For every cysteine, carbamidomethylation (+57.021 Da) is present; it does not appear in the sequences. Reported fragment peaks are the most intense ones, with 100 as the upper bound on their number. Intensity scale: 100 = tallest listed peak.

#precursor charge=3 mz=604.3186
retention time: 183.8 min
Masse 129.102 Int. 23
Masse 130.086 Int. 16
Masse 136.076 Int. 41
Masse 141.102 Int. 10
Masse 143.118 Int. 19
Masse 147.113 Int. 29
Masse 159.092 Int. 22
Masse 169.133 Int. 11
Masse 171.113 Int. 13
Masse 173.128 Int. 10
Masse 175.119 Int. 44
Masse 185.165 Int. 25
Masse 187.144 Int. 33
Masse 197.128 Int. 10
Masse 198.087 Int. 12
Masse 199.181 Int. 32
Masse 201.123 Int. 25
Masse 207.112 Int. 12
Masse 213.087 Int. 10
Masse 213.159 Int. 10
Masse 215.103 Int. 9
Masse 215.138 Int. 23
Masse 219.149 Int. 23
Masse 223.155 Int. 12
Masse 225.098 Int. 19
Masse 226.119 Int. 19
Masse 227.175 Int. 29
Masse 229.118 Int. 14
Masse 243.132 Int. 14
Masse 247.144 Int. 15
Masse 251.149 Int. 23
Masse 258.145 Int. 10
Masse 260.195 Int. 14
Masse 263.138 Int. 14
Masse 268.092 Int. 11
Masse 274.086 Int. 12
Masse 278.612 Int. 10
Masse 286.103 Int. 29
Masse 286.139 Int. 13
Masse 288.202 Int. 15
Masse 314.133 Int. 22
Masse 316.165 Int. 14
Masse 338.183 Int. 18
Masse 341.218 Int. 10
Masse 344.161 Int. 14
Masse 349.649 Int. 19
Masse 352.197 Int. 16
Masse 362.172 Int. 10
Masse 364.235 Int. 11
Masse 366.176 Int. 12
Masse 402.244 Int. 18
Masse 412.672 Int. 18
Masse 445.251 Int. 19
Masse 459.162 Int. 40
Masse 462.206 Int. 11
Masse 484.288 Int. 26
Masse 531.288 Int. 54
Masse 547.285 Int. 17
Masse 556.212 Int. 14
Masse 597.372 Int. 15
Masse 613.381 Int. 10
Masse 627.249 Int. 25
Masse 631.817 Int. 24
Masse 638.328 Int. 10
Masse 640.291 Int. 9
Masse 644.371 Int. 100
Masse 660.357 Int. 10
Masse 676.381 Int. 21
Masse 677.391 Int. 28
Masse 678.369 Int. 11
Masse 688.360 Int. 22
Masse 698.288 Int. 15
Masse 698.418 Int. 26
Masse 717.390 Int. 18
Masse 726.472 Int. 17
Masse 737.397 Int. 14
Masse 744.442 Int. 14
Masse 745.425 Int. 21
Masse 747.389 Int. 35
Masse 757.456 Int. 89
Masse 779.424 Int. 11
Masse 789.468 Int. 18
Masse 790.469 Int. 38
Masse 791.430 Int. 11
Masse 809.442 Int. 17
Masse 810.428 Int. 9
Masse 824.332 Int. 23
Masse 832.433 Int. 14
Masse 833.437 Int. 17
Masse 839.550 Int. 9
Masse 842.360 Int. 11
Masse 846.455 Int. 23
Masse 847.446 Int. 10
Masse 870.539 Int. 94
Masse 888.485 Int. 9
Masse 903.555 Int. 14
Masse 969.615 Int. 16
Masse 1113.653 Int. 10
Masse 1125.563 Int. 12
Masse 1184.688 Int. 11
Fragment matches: 175.119 (y1+ +R); 288.202 (y2+ +L); 402.244 (y3+ +N); 531.288 (y4+ +E); 644.371 (y5+ +L); 757.456 (y6+ +L); 870.539 (y7+ +I); 969.615 (y8+ +V); 1113.653 (y10+ +GS); 1184.688 (y11+ +A); 274.086 (b2+ +[+42.0106]-AC); 459.162 (b4+ +AN); 556.212 (b5+ +P); 627.249 (b6+ +A); 698.288 (b7+ +A); 842.360 (b9+ +GS); 824.332 (b9-H2O+)
Peptide candidates:
1) [+42.0106]-ACANPAAGSVILLENLR (0.99)
Modifications: acetylation on the N-terminus | Molecular formula: C77H131N23O25S | Share of listed intensity explained: 29% | Bond coverage: 13 of 16 | From protein: Phosphoglycerate kinase 1 (PGK1, P00558) | Taxon: Homo sapiens | Measured neutral mass: 1809.934 Da

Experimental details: Source organism: Homo sapiens. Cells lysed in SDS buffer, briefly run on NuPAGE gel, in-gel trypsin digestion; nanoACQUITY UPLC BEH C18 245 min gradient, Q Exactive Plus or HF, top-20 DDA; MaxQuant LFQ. Sample details: strain: OVISE; material: cultured cells; genotype: ARID1A mutant with tet-inducible wild-type ARID1A; treatment: doxycycline (ARID1A induction); dose: 1 µg/ml; time: 96 h; medium: RPMI 1640 with 10% fetal calf serum. The peptides come from proteins digested with trypsin. The data were collected using HCD fragmentation.